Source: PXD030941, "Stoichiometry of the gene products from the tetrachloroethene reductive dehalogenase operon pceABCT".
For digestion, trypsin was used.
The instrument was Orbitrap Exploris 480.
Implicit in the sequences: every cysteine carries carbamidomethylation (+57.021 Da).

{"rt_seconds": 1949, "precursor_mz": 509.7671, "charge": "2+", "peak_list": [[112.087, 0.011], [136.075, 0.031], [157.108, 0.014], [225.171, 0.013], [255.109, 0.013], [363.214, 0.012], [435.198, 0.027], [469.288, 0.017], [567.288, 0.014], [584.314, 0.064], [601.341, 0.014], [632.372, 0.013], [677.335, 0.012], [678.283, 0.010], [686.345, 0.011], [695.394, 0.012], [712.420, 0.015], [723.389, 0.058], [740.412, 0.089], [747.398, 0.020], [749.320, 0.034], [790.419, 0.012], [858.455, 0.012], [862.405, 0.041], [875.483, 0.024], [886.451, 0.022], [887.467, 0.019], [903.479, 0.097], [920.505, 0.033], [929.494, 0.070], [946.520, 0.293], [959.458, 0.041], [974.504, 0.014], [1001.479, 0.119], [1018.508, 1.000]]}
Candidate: DRDTVVTGR [90%]
Formula: C40H71N15O16
Theoretical neutral mass: 1017.5203 Da
Precursor neutral mass: 1017.520 Da
Annotation: y(6) 632.372; y(7) 747.398; b(6) 686.345; y(1)-H2O 157.108; b(2)-NH3 255.109; immonium R-NH3 112.087